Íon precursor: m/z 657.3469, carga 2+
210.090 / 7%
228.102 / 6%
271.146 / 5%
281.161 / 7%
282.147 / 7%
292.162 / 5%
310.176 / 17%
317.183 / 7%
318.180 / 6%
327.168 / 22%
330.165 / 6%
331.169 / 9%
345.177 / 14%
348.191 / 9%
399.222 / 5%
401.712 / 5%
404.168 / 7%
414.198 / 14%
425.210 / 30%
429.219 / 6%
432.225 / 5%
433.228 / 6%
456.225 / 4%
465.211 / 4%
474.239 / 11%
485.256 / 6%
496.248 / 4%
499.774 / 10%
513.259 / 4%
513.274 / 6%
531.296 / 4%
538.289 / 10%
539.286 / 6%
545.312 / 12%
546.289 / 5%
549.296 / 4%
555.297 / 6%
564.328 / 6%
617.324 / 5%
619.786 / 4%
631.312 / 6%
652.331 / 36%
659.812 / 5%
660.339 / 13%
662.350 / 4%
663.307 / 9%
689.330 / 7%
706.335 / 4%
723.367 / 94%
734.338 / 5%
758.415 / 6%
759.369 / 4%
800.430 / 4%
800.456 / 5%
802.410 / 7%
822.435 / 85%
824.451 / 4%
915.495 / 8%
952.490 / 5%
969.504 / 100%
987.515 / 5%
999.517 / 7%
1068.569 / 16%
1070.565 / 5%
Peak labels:
  310.176 y2 +YK
  538.289 y4 +LD
  652.331 y5 +N
  723.367 y6 +A
  822.435 y7 +V
  969.504 y8 +F
  485.256 y8^2+
  1068.569 y9 +V
  345.177 b4
  662.350 b7 +FVA
  706.335 y6-NH3
  327.168 b4-H2O
  474.239 b5-H2O
  759.369 b8-NH3
  317.183 a4
  318.180 internal-FVA
  348.191 internal-TVF
  414.198 internal-ANLD
  432.225 internal-FVAN
Top candidate: GSTVFVANLDYK
Posterior probability: 99%
Modifications: none
Molecular formula: C60H92N14O19
Calculated monoisotopic mass: 1312.6663 Da
Share of listed intensity explained: 61%
Bond coverage: 7 of 11
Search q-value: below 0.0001
Protein match: Heterogeneous nuclear ribonucleoprotein M (HNRNPM, P52272)
Residues: 203-214
Residues the ladder does not order: G1-T3, L9-D10, Y11-K12

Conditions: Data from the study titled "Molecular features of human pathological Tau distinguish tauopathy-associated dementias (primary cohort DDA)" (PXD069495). Sample from Homo sapiens. Sample details: material: cerebral cortex; clinical group: Alzheimer disease; extract: sarkosyl-insoluble fraction. Digestion was done with trypsin. Measurements were performed with timsTOF Pro as the instrument.